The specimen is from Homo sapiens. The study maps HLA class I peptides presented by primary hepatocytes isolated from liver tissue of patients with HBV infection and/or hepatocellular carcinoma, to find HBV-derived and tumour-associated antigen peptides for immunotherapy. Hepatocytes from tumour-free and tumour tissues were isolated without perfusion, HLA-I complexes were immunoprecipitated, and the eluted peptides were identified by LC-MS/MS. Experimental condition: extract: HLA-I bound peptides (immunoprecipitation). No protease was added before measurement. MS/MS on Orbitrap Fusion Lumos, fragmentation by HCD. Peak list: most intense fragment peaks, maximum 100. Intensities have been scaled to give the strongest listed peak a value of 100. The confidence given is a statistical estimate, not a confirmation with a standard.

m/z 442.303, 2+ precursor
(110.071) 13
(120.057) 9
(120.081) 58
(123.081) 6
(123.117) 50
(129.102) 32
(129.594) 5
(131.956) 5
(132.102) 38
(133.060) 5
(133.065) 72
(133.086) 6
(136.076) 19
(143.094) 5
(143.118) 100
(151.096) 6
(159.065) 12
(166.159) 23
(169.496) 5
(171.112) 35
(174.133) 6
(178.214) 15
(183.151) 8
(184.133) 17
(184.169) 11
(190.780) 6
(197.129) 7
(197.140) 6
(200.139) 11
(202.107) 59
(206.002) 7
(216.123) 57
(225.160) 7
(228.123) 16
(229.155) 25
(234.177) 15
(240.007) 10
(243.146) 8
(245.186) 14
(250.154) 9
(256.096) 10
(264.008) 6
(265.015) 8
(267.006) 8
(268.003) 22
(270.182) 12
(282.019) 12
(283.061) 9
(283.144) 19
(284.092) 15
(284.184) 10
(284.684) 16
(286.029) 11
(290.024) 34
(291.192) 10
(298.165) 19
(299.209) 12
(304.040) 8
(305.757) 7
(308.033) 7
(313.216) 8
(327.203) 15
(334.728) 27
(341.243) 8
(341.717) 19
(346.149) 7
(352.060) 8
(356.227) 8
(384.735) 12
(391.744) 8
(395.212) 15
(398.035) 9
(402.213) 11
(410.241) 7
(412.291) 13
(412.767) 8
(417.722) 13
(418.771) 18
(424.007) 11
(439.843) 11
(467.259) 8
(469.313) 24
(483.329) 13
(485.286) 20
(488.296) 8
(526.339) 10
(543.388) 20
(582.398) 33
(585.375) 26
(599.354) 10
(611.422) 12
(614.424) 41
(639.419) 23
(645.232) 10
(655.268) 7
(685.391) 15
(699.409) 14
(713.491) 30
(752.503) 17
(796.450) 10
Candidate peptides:
#1 GLVAKGLLL, probability 90%
#2 GLVAKGLLI, probability 10%
Modified residues: none
Matched intensity: 25%
Measured neutral mass: 882.591 Da
Peak annotations (first sequence): 132.102 = y1, 143.118 = a2, 171.112 = b2, 245.186 = y2, 270.182 = b3, 299.209 = internal VAK, 356.227 = internal VAKG, 412.291 = internal LVAK, 469.313 = b5, 526.339 = b6, 543.388 = y5, 611.422 = a7, 614.424 = y6, 639.419 = b7, 713.491 = y7, 752.503 = b8